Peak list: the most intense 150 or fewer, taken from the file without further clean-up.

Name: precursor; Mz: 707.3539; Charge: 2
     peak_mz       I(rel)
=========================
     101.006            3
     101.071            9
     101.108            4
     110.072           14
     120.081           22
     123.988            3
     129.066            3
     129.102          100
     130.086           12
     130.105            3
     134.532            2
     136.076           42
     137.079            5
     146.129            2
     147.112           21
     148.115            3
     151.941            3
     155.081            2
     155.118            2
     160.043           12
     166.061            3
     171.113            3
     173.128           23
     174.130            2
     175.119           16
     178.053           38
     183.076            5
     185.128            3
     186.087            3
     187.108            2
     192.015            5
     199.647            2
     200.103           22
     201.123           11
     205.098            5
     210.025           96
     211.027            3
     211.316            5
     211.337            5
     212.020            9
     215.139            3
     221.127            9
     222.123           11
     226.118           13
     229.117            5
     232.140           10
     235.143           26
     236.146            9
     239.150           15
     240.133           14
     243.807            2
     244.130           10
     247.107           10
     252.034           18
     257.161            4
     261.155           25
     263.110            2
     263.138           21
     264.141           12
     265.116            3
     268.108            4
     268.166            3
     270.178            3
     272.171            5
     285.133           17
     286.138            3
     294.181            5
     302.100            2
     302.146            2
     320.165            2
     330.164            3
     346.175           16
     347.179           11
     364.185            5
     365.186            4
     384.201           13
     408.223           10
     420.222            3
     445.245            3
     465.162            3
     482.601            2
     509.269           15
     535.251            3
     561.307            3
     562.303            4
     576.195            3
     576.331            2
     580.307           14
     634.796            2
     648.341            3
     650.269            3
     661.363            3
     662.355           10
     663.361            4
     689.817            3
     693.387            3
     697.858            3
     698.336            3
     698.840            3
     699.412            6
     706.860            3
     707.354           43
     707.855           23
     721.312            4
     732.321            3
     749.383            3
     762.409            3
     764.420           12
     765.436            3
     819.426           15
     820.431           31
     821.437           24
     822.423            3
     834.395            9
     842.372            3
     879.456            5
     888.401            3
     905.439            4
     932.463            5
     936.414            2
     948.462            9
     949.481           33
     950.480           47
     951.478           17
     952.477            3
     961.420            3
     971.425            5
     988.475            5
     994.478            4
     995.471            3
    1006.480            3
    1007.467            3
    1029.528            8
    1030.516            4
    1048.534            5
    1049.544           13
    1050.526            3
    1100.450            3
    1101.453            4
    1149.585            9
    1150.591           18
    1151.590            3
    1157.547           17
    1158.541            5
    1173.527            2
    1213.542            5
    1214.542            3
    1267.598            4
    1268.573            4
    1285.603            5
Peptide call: KQYDDAIATFNK
Reliability: firm, 99%
Modifications: none | Chemical formula: C63H96N16O21 | Mass error: -0.2 ppm | Intensity explained: 36% | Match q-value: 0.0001 | Observed mass: 1412.693 Da | Order not shown by the fragments: none
Explained peaks: y(1)-H2O at 129.10; precursor++ at 707.35; immonium Y at 136.08; y(2) at 261.16; precursor++ iso1 at 707.86; immonium F at 120.08; y(1) at 147.11; y(10) at 1157.55; y(4) at 509.27; b(2)-H2O at 239.15; y(5) at 580.31; b(2)-NH3 at 240.13; y(7) at 764.42; y(1)-NH3 at 130.09; y(3) at 408.22; y(2)-NH3 at 244.13; immonium Q at 101.07; b(7) at 834.40; immonium Y iso1 at 137.08; y(11) at 1285.60; y(8) at 879.46; y(10) iso1 at 1158.54; b(9)-H2O at 988.48; b(2) at 257.16; b(8) at 905.44; b(6) at 721.31; y(9) at 994.48; b(11) at 1267.60; a(1) at 101.11; y(5)-H2O at 562.30; y(11)-NH3 at 1268.57; precursor-NH3++ at 698.84; precursor-H2O++ at 698.34; b(9) at 1006.48; b(8)-NH3 at 888.40; internal YDDA at 465.16; y(1)-H2O iso1 at 130.11; b(5) at 650.27; y(6) at 693.39; y(1) iso1 at 148.12; b(4) at 535.25; b(3) at 420.22; y(11)-NH3++ at 634.80; internal DDA at 302.10
Looks chimeric with: VYTVEGTSATAVGR [z=2] - y(1) at 175.12; y(2) at 232.14; b(2) at 263.14; b(3) at 364.19; y(7) at 661.36; y(8) at 762.41; y(9) at 819.43

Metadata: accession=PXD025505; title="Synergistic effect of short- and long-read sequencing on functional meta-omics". The study compares short-read, long-read and hybrid metagenomic assemblies for gene and protein prediction. For one human fecal sample from a healthy volunteer, metatranscriptomic and metaproteomic data were used to check the metagenome-based protein predictions. The single metaproteomic run is searched against the predicted protein databases. Conditions of this sample: organism: human gut metagenome; material: feces; clinical group: healthy; extract: protein fraction from sequential DNA/RNA/protein extraction, in-gel tryptic digest. Digestion: trypsin. Mass spectrometer: Q Exactive HF.